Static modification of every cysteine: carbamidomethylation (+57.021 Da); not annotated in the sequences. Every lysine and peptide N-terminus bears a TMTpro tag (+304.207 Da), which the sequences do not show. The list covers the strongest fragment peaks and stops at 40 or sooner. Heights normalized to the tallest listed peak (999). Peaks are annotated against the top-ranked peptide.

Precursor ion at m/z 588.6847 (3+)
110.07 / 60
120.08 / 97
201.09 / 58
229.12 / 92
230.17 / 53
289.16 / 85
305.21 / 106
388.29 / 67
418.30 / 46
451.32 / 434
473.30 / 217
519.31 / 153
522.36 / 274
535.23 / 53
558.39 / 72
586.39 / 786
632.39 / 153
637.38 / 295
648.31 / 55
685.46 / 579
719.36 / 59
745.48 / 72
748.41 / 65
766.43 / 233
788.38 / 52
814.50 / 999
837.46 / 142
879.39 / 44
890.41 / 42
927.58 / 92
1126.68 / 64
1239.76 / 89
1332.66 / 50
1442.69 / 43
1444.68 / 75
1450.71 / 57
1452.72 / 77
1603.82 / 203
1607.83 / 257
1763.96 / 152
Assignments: b_5 814.50, b_3 586.39, b_4 685.46, y_1 451.32, y_3 637.38, y_2 522.36, y_4 766.43, b_2 473.30, y_5 837.46, tag ion 305.21, internal-VE 229.12, b_6 927.58, a_3 558.39, y_4-H2O 748.41, internal-AE 201.09
Proposed peptide: PAIVELAEDAK (prob. 99%)
Mods: only the fixed ones; Molecular formula: C67[13C]14H136N14[15N]4O24; Theoretical neutral mass: 1763.0326 Da; Explained intensity: 67%; Cleavages seen: 9 of 10; Measured neutral mass: 1763.032 Da; Termini: one end was not made by the enzyme; Order taken from the database: P1-A2

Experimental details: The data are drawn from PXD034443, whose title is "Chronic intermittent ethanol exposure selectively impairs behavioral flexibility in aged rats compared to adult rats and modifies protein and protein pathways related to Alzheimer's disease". The specimen is from Rattus norvegicus. Sample conditions: material: hippocampus; time: aged (70 weeks old at start); tmt mix: ethanol gavage and water gavage rats; fraction: 23. The peptides come from proteins digested with trypsin. Source instrument: Q Exactive HF.